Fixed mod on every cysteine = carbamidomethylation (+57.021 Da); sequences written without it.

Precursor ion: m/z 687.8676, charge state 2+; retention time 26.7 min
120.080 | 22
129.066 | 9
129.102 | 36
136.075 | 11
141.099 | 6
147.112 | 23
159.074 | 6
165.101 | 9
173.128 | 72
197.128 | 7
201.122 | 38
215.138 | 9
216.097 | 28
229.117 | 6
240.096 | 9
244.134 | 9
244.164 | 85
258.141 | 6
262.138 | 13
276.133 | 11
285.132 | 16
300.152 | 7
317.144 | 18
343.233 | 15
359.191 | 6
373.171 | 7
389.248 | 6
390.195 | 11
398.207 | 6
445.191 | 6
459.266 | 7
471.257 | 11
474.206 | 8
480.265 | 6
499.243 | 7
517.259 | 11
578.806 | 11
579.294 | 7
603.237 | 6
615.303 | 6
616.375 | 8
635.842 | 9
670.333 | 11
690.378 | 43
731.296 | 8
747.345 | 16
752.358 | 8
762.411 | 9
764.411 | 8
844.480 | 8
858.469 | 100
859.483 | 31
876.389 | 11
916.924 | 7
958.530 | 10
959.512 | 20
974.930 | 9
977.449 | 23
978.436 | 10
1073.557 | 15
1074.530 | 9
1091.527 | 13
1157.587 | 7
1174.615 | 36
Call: TVTNTPAPYSPVK (confidence 99%)
Share of listed intensity explained: 52%
Backbone bonds with an ion: 7 of 12
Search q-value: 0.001
Protein: non-specific serine/threonine protein kinase (vps-15, Q23669)
Position in protein: 887-899
Species: Caenorhabditis elegans
Observed mass: 1373.721 Da
Assignments: 147.11: y1, 343.23: y3, 690.38: y6, 858.47: y8, 959.51: y9, 480.27: y9(2+), 1073.56: y10, 1174.62: y11, 201.12: b2, 517.26: b5, 129.10: y1-18, 471.26: y9-18(2+), 1157.59: y11-17, 578.81: y11-18(2+), 579.29: y11-17(2+), 398.21: b4-18, 499.24: b5-18, 173.13: a2, 197.13: PV internal, 216.10: TN internal, 317.14: TNT internal, 136.08: Y immonium

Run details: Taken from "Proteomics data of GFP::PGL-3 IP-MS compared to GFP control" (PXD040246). Taxon: Caenorhabditis elegans. Experimental condition: material: embryos; treatment: heat stress (26 °C); extract: GFP-Trap immunoprecipitation. Digest: trypsin. Measured on Orbitrap Exploris 480 (HCD).